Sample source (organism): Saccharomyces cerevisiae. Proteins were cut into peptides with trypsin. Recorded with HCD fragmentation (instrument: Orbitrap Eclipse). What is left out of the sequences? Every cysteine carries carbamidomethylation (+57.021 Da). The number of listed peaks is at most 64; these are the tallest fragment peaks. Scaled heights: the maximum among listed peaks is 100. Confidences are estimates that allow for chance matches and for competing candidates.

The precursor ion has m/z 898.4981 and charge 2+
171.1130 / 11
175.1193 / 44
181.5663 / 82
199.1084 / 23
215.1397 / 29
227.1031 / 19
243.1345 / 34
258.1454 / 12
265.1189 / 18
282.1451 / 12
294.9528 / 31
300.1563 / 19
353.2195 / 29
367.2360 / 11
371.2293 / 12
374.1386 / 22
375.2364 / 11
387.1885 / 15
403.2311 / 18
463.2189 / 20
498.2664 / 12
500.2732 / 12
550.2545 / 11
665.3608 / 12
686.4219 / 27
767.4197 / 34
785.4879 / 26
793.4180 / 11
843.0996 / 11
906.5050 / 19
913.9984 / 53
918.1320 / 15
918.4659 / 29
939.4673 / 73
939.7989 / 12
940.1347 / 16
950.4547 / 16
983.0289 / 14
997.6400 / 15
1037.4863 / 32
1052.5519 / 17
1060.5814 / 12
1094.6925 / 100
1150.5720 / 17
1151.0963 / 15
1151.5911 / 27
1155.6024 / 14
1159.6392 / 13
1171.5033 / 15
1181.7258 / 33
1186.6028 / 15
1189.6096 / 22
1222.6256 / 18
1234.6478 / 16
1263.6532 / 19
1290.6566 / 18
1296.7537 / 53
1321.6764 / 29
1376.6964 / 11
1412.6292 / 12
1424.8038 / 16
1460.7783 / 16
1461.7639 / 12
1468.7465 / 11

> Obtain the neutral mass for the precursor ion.
It comes to 1794.982 Da, via (m/z − 1.00728) × 2.

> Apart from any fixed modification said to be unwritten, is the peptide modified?
Yes. Mods: acetylation on K12.

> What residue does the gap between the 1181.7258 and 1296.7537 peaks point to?
The difference is 115.0279, which corresponds to aspartate (D), residue mass 115.0269.

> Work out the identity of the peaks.
175.1193 (y(1)); 215.1397 (a(2)); 243.1345 (b(2)); 403.2311 (y(3)); 686.4219 (y(5)); 785.4879 (y(6)); 997.6400 (y(8)); 1094.6925 (y(9)); 1181.7258 (y(10)); 1296.7537 (y(11)); 1424.8038 (y(12))

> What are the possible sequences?
  LEEQDSPVLVLK[Acetyl]IDR - confident

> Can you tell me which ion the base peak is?
m/z 1094.6925: y(9), the last 9 residues (PVLVLKIDR), charge 1+.

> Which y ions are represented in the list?
y1, y3, y5, y6, y8, y9, y10, y11 and y12.

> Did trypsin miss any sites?
No site was missed.